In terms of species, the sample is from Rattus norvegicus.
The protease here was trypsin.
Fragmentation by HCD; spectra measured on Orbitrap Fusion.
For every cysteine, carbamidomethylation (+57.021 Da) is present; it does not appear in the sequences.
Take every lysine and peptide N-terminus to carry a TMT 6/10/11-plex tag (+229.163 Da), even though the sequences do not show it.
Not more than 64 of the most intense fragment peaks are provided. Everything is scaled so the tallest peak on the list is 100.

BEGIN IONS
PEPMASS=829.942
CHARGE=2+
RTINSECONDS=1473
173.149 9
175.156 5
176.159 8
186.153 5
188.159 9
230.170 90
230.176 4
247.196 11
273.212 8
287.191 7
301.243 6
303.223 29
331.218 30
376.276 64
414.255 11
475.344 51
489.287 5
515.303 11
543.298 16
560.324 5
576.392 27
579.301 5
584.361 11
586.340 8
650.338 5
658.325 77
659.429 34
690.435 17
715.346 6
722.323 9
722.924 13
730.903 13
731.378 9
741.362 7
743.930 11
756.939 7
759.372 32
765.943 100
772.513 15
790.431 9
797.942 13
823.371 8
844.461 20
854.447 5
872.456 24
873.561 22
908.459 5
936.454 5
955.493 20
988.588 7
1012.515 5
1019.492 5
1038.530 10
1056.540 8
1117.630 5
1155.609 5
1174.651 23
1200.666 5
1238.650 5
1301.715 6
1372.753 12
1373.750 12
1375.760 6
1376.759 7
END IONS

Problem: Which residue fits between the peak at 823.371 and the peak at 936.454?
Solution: gap=113.083; residue=leucine or isoleucine (L/I); residue mass=113.084

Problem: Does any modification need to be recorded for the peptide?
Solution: Yes, the following: oxidation on M2 and oxidation on M7.

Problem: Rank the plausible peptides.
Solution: TM(ox)EDTLM(ox)TVK - 0.99

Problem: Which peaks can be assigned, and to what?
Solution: 230.170 = tag ion; 303.223 = a(1); 331.218 = b(1); 376.276 = y(1); 414.255 = b(2)-CH4SO; 475.344 = y(2); 543.298 = b(3)-CH4SO; 576.392 = y(3); 579.301 = a(3); 658.325 = b(4)-CH4SO; 659.429 = y(4)-CH4SO; 722.323 = b(4); 759.372 = b(5)-CH4SO; 772.513 = y(5)-CH4SO; 797.942 = precursor-CH4SO(2+); 823.371 = b(5); 872.456 = b(6)-CH4SO; 873.561 = y(6)-CH4SO; 908.459 = a(6); 936.454 = b(6); 988.588 = y(7)-CH4SO; 1019.492 = b(7)-CH4SO; 1117.630 = y(8)-CH4SO

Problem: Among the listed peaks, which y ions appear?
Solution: y1, y2 and y3.

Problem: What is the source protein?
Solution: Arfaptin-2 (Arfip2, Q6AY65), residues 217 to 226.

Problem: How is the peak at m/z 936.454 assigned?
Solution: The peak at m/z 936.454 is the ion b(6), which here means the first 6 residues (TMEDTL), charge 1+.